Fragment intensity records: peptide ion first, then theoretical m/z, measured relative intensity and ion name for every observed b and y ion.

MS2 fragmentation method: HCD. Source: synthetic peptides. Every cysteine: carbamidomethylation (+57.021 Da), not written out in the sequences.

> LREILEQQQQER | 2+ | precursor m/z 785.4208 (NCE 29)
MZ 175.119 INT 98 [y1]
MZ 270.192 INT 26 [b2]
MZ 304.162 INT 14 [y2]
MZ 399.235 INT 23 [b3]
MZ 432.220 INT 11 [y3]
MZ 505.785 INT 5 [b8++]
MZ 512.319 INT 24 [b4]
MZ 560.279 INT 23 [y4]
MZ 625.403 INT 39 [b5]
MZ 633.844 INT 3 [b10++]
MZ 688.337 INT 25 [y5]
MZ 728.879 INT 25 [y11++]
MZ 754.446 INT 96 [b6]
MZ 816.396 INT 100 [y6]
MZ 882.504 INT 36 [b7]
MZ 945.438 INT 62 [y7]
MZ 1010.563 INT 41 [b8]
MZ 1058.522 INT 64 [y8]
MZ 1138.621 INT 33 [b9]
MZ 1171.607 INT 46 [y9]
MZ 1266.680 INT 19 [b10]
MZ 1300.649 INT 74 [y10]
MZ 1395.723 INT 64 [b11]

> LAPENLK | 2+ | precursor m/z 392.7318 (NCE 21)
MZ 147.113 INT 1 [y1]
MZ 185.128 INT 27 [b2]
MZ 260.197 INT 1 [y2]
MZ 282.181 INT 1 [b3]
MZ 300.671 INT 100 [y5++]
MZ 336.190 INT 2 [y6++]
MZ 374.240 INT 1 [y3]
MZ 503.282 INT 2 [y4]
MZ 525.267 INT 1 [b5]
MZ 600.335 INT 76 [y5]
MZ 671.372 INT 6 [y6]

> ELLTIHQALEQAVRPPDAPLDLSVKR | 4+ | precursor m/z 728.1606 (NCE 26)
MZ 175.119 INT 29 [y1]
MZ 243.134 INT 100 [b2]
MZ 245.161 INT 13 [y4++]
MZ 301.703 INT 33 [y5++]
MZ 356.218 INT 11 [b3]
MZ 359.216 INT 15 [y6++]
MZ 402.282 INT 13 [y3]
MZ 418.237 INT 5 [b7++]
MZ 453.756 INT 16 [b8++]
MZ 457.266 INT 18 [b4]
MZ 464.285 INT 78 [y8++]
MZ 489.314 INT 38 [y4]
MZ 499.803 INT 18 [y9++]
MZ 510.298 INT 8 [b9++]
MZ 557.317 INT 6 [y10++]
MZ 570.350 INT 6 [b5]
MZ 574.819 INT 12 [b10++]
MZ 588.004 INT 8 [y16+++]
MZ 602.398 INT 37 [y5]
MZ 631.018 INT 8 [y17+++]
MZ 638.848 INT 12 [b11++]
MZ 654.370 INT 15 [y12++]
MZ 661.693 INT 13 [b18+++]
MZ 674.367 INT 15 [b12++]
MZ 717.425 INT 63 [y6]
MZ 732.420 INT 10 [y13++]
MZ 780.764 INT 66 [y21+++]
MZ 781.954 INT 18 [y14++]
MZ 801.952 INT 21 [b14++]
MZ 817.473 INT 42 [y15++]
MZ 818.459 INT 40 [y22+++]
MZ 830.509 INT 17 [y7]
MZ 835.467 INT 21 [b7]
MZ 852.142 INT 20 [y23+++]
MZ 881.502 INT 32 [y16++]
MZ 889.836 INT 44 [y24+++]
MZ 906.504 INT 27 [b8]
MZ 927.531 INT 18 [y25+++]
MZ 946.023 INT 21 [y17++]
MZ 956.518 INT 21 [b17++]
MZ 992.037 INT 59 [b18++]
MZ 1002.565 INT 10 [y18++]
MZ 1038.084 INT 18 [y19++]
MZ 1102.113 INT 10 [y20++]
MZ 1154.618 INT 16 [b21++]

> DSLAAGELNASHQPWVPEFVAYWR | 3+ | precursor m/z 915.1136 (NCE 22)
MZ 175.119 INT 2 [y1]
MZ 203.066 INT 1 [b2]
MZ 316.150 INT 11 [b3]
MZ 361.198 INT 3 [y2]
MZ 387.187 INT 13 [b4]
MZ 458.225 INT 11 [b5]
MZ 515.246 INT 2 [b6]
MZ 524.262 INT 3 [y3]
MZ 534.269 INT 71 [y8++]
MZ 583.803 INT 6 [y9++]
MZ 595.299 INT 4 [y4]
MZ 644.289 INT 3 [b7]
MZ 647.805 INT 4 [b13++]
MZ 694.367 INT 4 [y5]
MZ 696.331 INT 6 [b14++]
MZ 725.369 INT 7 [y11++]
MZ 757.373 INT 3 [b8]
MZ 789.371 INT 37 [b15++]
MZ 838.905 INT 42 [b16++]
MZ 841.436 INT 4 [y6]
MZ 857.928 INT 2 [y13++]
MZ 871.416 INT 1 [b9]
MZ 887.431 INT 1 [b17++]
MZ 901.444 INT 4 [y14++]
MZ 936.963 INT 3 [y15++]
MZ 942.453 INT 2 [b10]
MZ 970.478 INT 2 [y7]
MZ 993.984 INT 7 [y16++]
MZ 1050.526 INT 8 [y17++]
MZ 1067.531 INT 100 [y8]
MZ 1115.047 INT 6 [y18++]
MZ 1143.558 INT 36 [y19++]
MZ 1166.599 INT 9 [y9]
MZ 1179.077 INT 28 [y20++]
MZ 1214.595 INT 19 [y21++]
MZ 1294.602 INT 7 [b13]
MZ 1352.679 INT 3 [y10]
MZ 1449.731 INT 1 [y11]
MZ 1577.734 INT 3 [b15]
MZ 1676.803 INT 19 [b16]

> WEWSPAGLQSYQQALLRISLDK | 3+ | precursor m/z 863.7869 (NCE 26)
MZ 147.113 INT 2 [y1]
MZ 262.140 INT 1 [y2]
MZ 316.129 INT 35 [b2]
MZ 375.224 INT 1 [y3]
MZ 462.256 INT 2 [y4]
MZ 502.208 INT 7 [b3]
MZ 589.241 INT 12 [b4]
MZ 642.885 INT 1 [y11++]
MZ 731.441 INT 1 [y6]
MZ 767.933 INT 2 [y13++]
MZ 831.962 INT 6 [y14++]
MZ 844.525 INT 1 [y7]
MZ 888.504 INT 4 [y15++]
MZ 917.015 INT 10 [y16++]
MZ 927.436 INT 1 [b8]
MZ 952.534 INT 7 [y17++]
MZ 957.609 INT 2 [y8]
MZ 1001.060 INT 100 [y18++]
MZ 1028.646 INT 1 [y9]
MZ 1044.576 INT 48 [y19++]
MZ 1064.552 INT 2 [b18++]
MZ 1137.616 INT 63 [y20++]
MZ 1156.705 INT 1 [y10]
MZ 1202.137 INT 11 [y21++]
MZ 1222.124 INT 1 [b21++]
MZ 1284.763 INT 1 [y11]
MZ 1447.827 INT 1 [y12]
MZ 1534.859 INT 1 [y13]
MZ 1662.917 INT 1 [y14]

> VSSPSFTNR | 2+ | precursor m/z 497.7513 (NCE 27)
MZ 175.119 INT 2 [y1]
MZ 187.108 INT 18 [b2]
MZ 269.143 INT 1 [y4++]
MZ 274.140 INT 2 [b3]
MZ 289.162 INT 3 [y2]
MZ 312.659 INT 2 [y5++]
MZ 361.185 INT 100 [y6++]
MZ 390.210 INT 13 [y3]
MZ 404.701 INT 49 [y7++]
MZ 537.278 INT 20 [y4]
MZ 624.310 INT 36 [y5]
MZ 721.363 INT 96 [y6]
MZ 808.395 INT 56 [y7]
MZ 895.427 INT 48 [y8]

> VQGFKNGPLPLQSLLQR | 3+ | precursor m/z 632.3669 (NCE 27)
MZ 175.119 INT 6 [y1]
MZ 228.134 INT 35 [b2]
MZ 285.156 INT 4 [b3]
MZ 303.178 INT 6 [y2]
MZ 372.722 INT 3 [y6++]
MZ 414.722 INT 6 [b8++]
MZ 416.262 INT 14 [y3]
MZ 429.264 INT 1 [y7++]
MZ 432.224 INT 4 [b4]
MZ 471.264 INT 9 [b9++]
MZ 477.790 INT 100 [y8++]
MZ 519.790 INT 11 [b10++]
MZ 529.346 INT 10 [y4]
MZ 534.332 INT 1 [y9++]
MZ 560.319 INT 2 [b5]
MZ 576.332 INT 3 [b11++]
MZ 582.859 INT 1 [y10++]
MZ 611.369 INT 1 [y11++]
MZ 616.378 INT 42 [y5]
MZ 640.362 INT 4 [b12++]
MZ 668.391 INT 1 [y12++]
MZ 674.362 INT 1 [b6]
MZ 683.878 INT 3 [b13++]
MZ 731.383 INT 5 [b7]
MZ 732.438 INT 6 [y13++]
MZ 740.420 INT 1 [b14++]
MZ 744.436 INT 57 [y6]
MZ 796.962 INT 1 [b15++]
MZ 805.972 INT 5 [y14++]
MZ 828.436 INT 1 [b8]
MZ 834.483 INT 99 [y15++]
MZ 857.520 INT 21 [y7]
MZ 898.513 INT 5 [y16++]
MZ 941.520 INT 43 [b9]
MZ 954.573 INT 65 [y8]
MZ 1038.573 INT 1 [b10]
MZ 1067.657 INT 2 [y9]
MZ 1151.657 INT 3 [b11]
MZ 1164.710 INT 2 [y10]
MZ 1221.731 INT 4 [y11]
MZ 1335.774 INT 2 [y12]

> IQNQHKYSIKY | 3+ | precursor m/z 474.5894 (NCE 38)
MZ 182.081 INT 81 [y1]
MZ 242.150 INT 27 [b2]
MZ 310.176 INT 100 [y2]
MZ 356.193 INT 8 [b3]
MZ 510.292 INT 18 [y4]
MZ 590.809 INT 11 [y9++]
MZ 621.310 INT 6 [b5]
MZ 673.356 INT 15 [y5]
MZ 749.405 INT 6 [b6]
MZ 801.451 INT 20 [y6]
MZ 938.509 INT 17 [y7]
MZ 999.501 INT 12 [b8]

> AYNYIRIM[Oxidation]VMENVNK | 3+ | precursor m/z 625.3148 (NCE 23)
MZ 147.113 INT 1 [y1]
MZ 235.108 INT 4 [b2]
MZ 261.156 INT 1 [y2]
MZ 349.151 INT 2 [b3]
MZ 391.203 INT 1 [b6++]
MZ 512.214 INT 2 [b4]
MZ 521.263 INT 1 [b8++]
MZ 547.273 INT 1 [y9++]
MZ 603.310 INT 3 [y5]
MZ 625.323 INT 100 [y10++]
MZ 681.865 INT 8 [y11++]
MZ 734.350 INT 1 [y6]
MZ 763.397 INT 7 [y12++]
MZ 781.399 INT 1 [b6]
MZ 820.418 INT 26 [y13++]
MZ 833.419 INT 1 [y7]
MZ 901.950 INT 1 [y14++]